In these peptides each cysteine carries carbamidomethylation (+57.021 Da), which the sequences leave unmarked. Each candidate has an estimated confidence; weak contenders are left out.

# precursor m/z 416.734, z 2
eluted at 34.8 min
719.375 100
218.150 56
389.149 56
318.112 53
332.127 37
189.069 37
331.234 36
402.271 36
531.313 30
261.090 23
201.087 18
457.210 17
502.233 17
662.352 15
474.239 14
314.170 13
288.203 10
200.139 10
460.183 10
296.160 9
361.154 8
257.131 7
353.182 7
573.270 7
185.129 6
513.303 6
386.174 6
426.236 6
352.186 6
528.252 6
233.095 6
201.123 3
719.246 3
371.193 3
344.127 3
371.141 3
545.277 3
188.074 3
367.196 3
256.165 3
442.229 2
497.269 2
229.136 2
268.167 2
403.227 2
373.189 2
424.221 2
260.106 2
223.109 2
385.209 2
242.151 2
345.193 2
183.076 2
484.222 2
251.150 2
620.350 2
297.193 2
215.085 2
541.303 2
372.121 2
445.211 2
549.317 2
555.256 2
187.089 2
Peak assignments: y(2) +AK (218.150) | y(3) +L (331.234) | y(4) +A (402.271) | y(5) +E (531.313) | y(6) +M (662.352) | y(7) +G (719.375) | b(5) (502.233) | y(2)-H2O (200.139) | y(2)-NH3 (201.123) | y(5)-H2O (513.303) | b(5)-H2O (484.222) | a(5) (474.239) | int EA-H2O (183.076) | int AL (185.129) | int GM (189.069) | int EA (201.087) | int ME-CO (233.095) | int ALA (256.165) | int ME (261.090) | int EAL-H2O (296.160) | int EAL (314.170) | int GME (318.112) | int MEA (332.127) | int EALA (385.209) | int GMEA (389.149) | int MEAL (445.211)
Likeliest peptide: IGMEALAK
Estimated probability: 99%
Modifications: none | Intensity explained: 80% | Source protein: Paraflagellar rod component (LMXM_36_4230, E9ATK7) | Location: 721-728 | Protein's organism: Leishmania mexicana | Precursor neutral mass: 831.453 Da | Stretches of unproven order: A7-K8

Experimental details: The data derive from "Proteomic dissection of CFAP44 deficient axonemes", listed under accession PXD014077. Material from Leishmania mexicana MHOM/GT/2001/U1103 was analysed. Sample conditions: strain: MHOM/GT/2001/U1103 Cas9 T7; material: flagellar skeletons (axonemes) of promastigotes; genotype: parental (Cas9 T7); extract: detergent- and salt-insoluble flagellar skeleton fraction. Digestion protease: trypsin. Instrument used: Q Exactive. Fragmentation used: HCD.